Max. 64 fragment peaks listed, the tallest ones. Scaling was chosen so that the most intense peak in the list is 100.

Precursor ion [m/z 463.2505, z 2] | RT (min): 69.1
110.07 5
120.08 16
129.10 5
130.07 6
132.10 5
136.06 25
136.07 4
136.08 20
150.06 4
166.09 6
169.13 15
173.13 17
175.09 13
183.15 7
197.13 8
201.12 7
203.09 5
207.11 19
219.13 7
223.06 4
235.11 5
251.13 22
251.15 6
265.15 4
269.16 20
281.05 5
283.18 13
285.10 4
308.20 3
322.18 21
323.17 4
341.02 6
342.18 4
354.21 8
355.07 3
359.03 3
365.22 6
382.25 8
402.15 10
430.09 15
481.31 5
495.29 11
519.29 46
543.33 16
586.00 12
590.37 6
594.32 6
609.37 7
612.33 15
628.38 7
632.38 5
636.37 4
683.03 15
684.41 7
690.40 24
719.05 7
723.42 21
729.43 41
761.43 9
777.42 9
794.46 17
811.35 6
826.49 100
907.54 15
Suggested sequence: MANGAVIHL
Match confidence: good
Modifications: none | Elemental formula: C40H68N12O11S | Theoretical neutral mass: 924.4851 Da | Precursor mass error: +1.4 ppm | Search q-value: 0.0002 | Protein match: Splicing factor 3A subunit 1 (SF3A1, Q15459) | Location: 775-783 | Taxon: Homo sapiens | Neutral mass: 924.486 Da | Residues whose order the peaks leave open: G4-A5
Interpreted peaks:
- imm(H), 110.07
- y1, 132.10
- a2, 175.09
- b2, 203.09
- y2-H2O, 251.15
- y2, 269.16
- y3, 382.25
- y4, 481.31
- y6, 609.37
- y7, 723.42
- y8-NH3, 777.42
- y8, 794.46

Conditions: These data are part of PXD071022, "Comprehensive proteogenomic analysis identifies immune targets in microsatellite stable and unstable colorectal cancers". Species of origin: Homo sapiens. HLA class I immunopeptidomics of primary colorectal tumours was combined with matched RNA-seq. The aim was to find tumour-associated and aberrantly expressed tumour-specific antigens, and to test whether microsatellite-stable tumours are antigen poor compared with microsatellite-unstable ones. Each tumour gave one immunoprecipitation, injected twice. No digest: the peptides were measured without adding a protease. Data acquired on Orbitrap Ascend.